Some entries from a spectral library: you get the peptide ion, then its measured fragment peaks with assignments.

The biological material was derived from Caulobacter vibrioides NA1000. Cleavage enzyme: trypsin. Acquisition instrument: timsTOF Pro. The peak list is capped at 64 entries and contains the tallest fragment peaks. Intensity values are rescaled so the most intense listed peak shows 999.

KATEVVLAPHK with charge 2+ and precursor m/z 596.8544
213.114;11
239.146;11
253.128;26
256.132;17
266.161;27 "y2-H2O+"
283.176;13 "y5++"
284.171;24 "y2+"
303.193;11
371.232;21 "b7++"
381.224;105 "y3+"
382.209;12
384.255;12
406.220;17
412.218;27 "b4-H2O+"
425.231;14
429.214;13
430.228;43 "b4+"
443.713;23
447.246;10
452.261;53 "y4+"
482.294;13
483.276;13
501.287;13
501.302;30 "a5+"
509.818;11
513.281;16
515.284;12 "b10-NH3++"
523.796;35 "b10++"
529.297;48 "b5+"
531.307;17
532.810;98 "y10++"
580.814;23
583.347;16
587.329;15
610.352;13 "b6-H2O+"
628.364;28 "b6+"
628.392;13
629.372;31
648.368;12
664.413;120 "y6+"
707.393;14
728.421;11
741.448;23 "b7+"
742.441;29
745.464;12
763.483;64 "y7+"
778.475;14
784.496;15 "a8+"
794.473;14 "b8-H2O+"
812.485;48 "b8+"
829.468;11
892.535;18 "y8+"
893.526;20
909.535;19 "b9+"
993.549;16
993.579;36 "y9+"
1047.610;11
1064.608;95 "y10+"
1064.636;11
1066.581;12
1129.671;51
1174.695;274
1192.706;999 "precursor+"
1194.626;58
Conf.: 99%